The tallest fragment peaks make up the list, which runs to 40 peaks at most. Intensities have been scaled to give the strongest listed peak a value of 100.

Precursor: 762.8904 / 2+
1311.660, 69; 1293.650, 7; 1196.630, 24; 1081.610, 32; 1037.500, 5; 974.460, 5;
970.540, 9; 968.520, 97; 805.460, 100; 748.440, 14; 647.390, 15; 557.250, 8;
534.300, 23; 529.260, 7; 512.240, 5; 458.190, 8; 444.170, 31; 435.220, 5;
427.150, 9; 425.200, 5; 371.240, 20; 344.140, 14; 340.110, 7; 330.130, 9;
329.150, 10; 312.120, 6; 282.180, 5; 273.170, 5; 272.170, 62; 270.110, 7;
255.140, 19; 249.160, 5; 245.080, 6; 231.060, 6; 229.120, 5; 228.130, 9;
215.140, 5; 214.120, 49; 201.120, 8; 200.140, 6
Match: NVDDLYGTLYVPR, very high
Mods: none
Calculated mass: 1523.7620 Da
Matched intensity: 83%
Bond coverage: 10 of 12
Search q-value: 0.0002
Protein match: Sarcosine dehydrogenase, mitochondrial (Sardh, Q64380)
Measured neutral mass: 1523.766 Da
Specificity: one end was not made by the enzyme
Identified fragments:
b(2)	214.120
int(TL)	215.140
int(DL)	229.120
int(DD)	231.060
y(2)	272.170
b(3)-NH3	312.120
b(3)	329.150
int(VDD)	330.130
y(3)	371.240
b(4)-NH3	427.150
b(4)	444.170
a(5)	529.260
y(4)	534.300
b(5)	557.250
y(5)	647.390
y(6)	748.440
y(7)	805.460
y(8)	968.520
b(9)-NH3	974.460
y(9)	1081.610
y(10)	1196.630
y(11)-H2O	1293.650
y(11)	1311.660

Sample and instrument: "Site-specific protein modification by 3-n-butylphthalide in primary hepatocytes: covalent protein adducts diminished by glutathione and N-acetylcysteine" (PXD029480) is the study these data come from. Organism: Rattus norvegicus. Proteolysis: trypsin. Instrument | Q Exactive HF-X.